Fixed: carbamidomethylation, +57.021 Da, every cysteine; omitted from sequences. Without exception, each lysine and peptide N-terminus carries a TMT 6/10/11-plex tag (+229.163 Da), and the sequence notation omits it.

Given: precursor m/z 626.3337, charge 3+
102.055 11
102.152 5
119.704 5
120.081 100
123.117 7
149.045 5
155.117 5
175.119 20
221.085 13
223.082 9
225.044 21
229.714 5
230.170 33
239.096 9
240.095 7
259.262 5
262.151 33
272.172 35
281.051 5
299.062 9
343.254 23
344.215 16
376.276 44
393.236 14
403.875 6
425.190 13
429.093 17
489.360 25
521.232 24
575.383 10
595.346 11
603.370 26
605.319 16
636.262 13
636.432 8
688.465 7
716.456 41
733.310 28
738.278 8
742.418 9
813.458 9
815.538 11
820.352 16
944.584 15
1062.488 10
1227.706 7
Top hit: LPYLVELSPDGSDSR, firm, 99%
Matched intensity: 36%; Bonds covered: 9 of 14; Source protein: Afadin, adherens junction formation factor (Afdn, F1LT10); Species: Rattus norvegicus; Neutral mass: 1875.979 Da; Residues whose order the peaks leave open: P2-Y3, V5-L7, G11-D13
Explained peaks:
  102.055 imm(E)
  175.119 y_1
  230.170 intact tag
  262.151 y_2
  343.254 b_1
  521.232 y_5
  603.370 b_3
  636.262 y_6
  688.465 a_4
  716.456 b_4
  733.310 y_7
  820.352 y_8

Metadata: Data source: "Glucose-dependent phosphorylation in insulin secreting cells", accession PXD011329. Sample source (organism): Rattus norvegicus. Sample conditions: strain: INS-1E; material: cell lysate; medium: Krebs-Ringer bicarbonate HEPES buffer; multiplexed conditions: high glucose 16.7 mM and low glucose 2.5 mM at 5, 30 and 60 min. Digestion enzyme: trypsin. MS/MS acquired on LTQ Orbitrap Elite.